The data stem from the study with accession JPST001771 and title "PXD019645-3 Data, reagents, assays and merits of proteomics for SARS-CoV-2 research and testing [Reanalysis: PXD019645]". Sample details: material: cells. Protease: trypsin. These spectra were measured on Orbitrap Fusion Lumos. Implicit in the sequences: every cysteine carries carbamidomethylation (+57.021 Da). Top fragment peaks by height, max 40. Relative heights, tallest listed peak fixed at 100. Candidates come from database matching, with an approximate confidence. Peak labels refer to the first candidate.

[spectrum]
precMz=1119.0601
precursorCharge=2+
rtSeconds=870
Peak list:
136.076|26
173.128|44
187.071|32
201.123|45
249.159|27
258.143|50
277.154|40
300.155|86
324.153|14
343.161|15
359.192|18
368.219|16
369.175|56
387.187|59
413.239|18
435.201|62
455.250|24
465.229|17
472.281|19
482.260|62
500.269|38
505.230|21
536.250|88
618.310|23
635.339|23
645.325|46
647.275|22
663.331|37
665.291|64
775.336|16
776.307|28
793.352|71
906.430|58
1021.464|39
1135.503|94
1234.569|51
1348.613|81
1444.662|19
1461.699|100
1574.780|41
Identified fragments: 435.201 -> y3 | 536.250 -> y4 | 665.291 -> y5 | 793.352 -> y6 | 906.430 -> y7 | 1021.464 -> y8 | 1135.503 -> y9 | 1234.569 -> y10 | 1348.613 -> y11 | 1461.699 -> y12 | 1574.780 -> y13 | 201.123 -> b2 | 258.143 -> b3 | 387.187 -> b4 | 500.269 -> b5 | 663.331 -> b6 | 647.275 -> y5-H2O | 775.336 -> y6-H2O | 1444.662 -> y12-NH3 | 369.175 -> b4-H2O | 482.260 -> b5-H2O | 645.325 -> b6-H2O | 173.128 -> a2 | 359.192 -> a4 | 635.339 -> a6 | 187.071 -> internal GE | 249.159 -> internal LY-CO | 277.154 -> internal LY | 300.155 -> internal LGE | 343.161 -> internal NDI | 413.239 -> internal LGEL | 136.076 -> immonium Y
Putative IDs:
1) SLGELYILNVNDIQETCQK | almost certain
Chemical formula: C96H157N25O34S; Calculated mass: 2236.1045 Da; Precursor mass error: +0.5 ppm; Intensity explained: 90%; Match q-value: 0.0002; Measured neutral mass: 2236.106 Da; Residues the ladder does not order: S1-L2, C17-K19